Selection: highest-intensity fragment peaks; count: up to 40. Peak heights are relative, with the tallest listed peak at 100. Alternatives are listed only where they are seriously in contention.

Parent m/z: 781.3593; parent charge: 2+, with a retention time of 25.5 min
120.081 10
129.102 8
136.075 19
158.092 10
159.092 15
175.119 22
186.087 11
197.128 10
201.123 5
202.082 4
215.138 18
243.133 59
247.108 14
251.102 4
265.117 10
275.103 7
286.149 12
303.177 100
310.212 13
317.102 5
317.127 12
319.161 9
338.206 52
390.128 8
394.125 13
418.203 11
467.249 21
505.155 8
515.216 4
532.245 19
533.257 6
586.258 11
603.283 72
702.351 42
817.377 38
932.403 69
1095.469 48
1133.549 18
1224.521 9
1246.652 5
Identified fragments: y(1) 175.119 | y(2) 303.177 | y(3) 418.203 | y(4) 532.245 | y(5) 603.283 | y(6) 702.351 | y(7) 817.377 | y(8) 932.403 | y(9) 1095.469 | b(3) 338.206 | b(4) 467.249 | y(1)-NH3 158.092 | y(2)-NH3 286.149 | y(4)-NH3 515.216 | y(5)-NH3 586.258 | a(2) 197.128 | a(3) 310.212 | internal AN 186.087 | internal LE-CO 215.138 | internal LE 243.133 | internal YDD 394.125 | immonium Y 136.075
Call: (-17.03)-QLLEYDDVANDQR
Probability: 99%
Modified residues: cyclisation to pyroglutamate on the N-terminus
Theoretical neutral mass: 1560.7056 Da
Precursor error: -1.0 ppm
Intensity explained: 81%
Bond coverage: 10 of 12
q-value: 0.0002

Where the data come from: Digestion of the proteins employed trypsin. Acquired with HCD fragmentation.